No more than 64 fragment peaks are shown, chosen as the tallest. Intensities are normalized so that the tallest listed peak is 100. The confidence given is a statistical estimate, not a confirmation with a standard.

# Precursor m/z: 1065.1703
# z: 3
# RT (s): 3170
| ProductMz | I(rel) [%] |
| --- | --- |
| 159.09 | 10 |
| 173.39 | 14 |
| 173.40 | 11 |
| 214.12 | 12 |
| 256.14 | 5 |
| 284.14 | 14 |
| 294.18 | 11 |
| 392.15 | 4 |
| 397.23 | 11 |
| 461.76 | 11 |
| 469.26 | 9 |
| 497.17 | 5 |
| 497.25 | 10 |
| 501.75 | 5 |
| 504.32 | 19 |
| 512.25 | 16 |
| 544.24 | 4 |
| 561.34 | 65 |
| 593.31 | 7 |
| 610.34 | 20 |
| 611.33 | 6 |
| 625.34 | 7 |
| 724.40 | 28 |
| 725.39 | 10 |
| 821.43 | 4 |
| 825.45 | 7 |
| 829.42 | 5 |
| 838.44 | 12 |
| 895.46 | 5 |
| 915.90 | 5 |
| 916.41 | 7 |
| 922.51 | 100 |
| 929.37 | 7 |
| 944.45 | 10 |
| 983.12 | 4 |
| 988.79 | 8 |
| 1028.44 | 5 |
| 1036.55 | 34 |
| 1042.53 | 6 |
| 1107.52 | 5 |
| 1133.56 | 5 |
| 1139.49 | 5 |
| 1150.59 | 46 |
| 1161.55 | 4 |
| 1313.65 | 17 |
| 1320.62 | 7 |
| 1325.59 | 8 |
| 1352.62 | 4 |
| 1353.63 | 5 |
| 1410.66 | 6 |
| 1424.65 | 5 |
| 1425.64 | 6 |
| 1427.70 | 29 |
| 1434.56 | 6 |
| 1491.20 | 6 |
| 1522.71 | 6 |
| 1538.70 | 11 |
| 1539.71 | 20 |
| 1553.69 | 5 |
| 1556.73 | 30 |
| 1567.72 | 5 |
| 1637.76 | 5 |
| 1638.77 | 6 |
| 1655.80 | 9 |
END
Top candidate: VNPWIDLGFDYW[Dioxidation]VENYNNPTYGPLFK (0.80); alternatively anything else (0.20)
Precursor neutral mass: 3192.489 Da
Fragment annotation:
mz,ion
159.09,immonium W
214.12,b2
256.14,int(PW-CO)
284.14,int(PW)
294.18,y2
392.15,int(NYN)
397.23,int(PWI)
461.76,y8(2+)
469.26,a4
497.17,int(DYW[Dioxidation])
497.25,b4
504.32,y4
512.25,int(PWID)
561.34,y5
593.31,b5-NH3
610.34,b5
625.34,int(PWIDL)
724.40,y6
821.43,b7-NH3
825.45,y7
838.44,b7
895.46,b8
922.51,y8
1036.55,y9
1042.53,b9
1133.56,y10-NH3
1150.59,y10
1313.65,y11
1320.62,b11
1410.66,y12-NH3
1427.70,y12
1538.70,b12
1539.71,y13-NH3
1556.73,y13
1637.76,b13
1638.77,y14-NH3
1655.80,y14

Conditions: The material is from Ferrimicrobium acidiphilum DSM 19497. Cells lysed in 1% SDS with sonication, reduced with TCEP, alkylated with iodoacetamide, chloroform-methanol precipitated, trypsin digested, SepPak cleaned, basic reverse phase fractionated into 12 fractions; nano C18 LC on Orbitrap Fusion, DDA HCD. Conditions of this sample: run type: fraction series; strain: DSM 19497; material: cells; fraction: basic reverse phase fraction 05. The peptides result from digestion with trypsin. Mass spectrometer Orbitrap Fusion, fragmentation HCD.